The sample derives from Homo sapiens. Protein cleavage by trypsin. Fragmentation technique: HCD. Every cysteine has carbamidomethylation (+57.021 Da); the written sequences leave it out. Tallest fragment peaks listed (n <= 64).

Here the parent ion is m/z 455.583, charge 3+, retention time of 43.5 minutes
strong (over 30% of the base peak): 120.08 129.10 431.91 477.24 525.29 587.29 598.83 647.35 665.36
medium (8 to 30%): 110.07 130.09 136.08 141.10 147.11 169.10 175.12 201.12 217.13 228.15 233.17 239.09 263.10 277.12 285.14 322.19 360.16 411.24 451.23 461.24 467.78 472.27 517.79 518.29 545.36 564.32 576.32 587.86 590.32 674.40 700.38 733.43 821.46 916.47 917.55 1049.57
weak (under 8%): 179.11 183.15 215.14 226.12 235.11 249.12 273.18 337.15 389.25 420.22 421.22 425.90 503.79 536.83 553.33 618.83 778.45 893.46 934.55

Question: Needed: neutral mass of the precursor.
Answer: With 1.00728 as the proton mass, (m/z − 1.00728) × 3 = 1363.727 Da.

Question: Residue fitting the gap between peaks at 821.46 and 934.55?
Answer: Taking the difference yields 113.09, in agreement with leucine or isoleucine (L/I), residue mass 113.08.

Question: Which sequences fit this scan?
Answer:
* APFDLFENRKK (confidence 99%)

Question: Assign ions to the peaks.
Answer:
ion	m/z
F immonium	120.08
y1-H2O	129.10
y1-NH3	130.09
a2	141.10
y1	147.11
b2	169.10
y4 2+	273.18
int(PFD)	360.16
y6 2+	411.24
y10 3+	431.91
y7 2+	467.78
y8 2+	525.29
y4	545.36
y9-NH3 2+	590.32
y9 2+	598.83
y10 2+	647.35
y5	674.40
y6	821.46
y7	934.55
y8	1049.57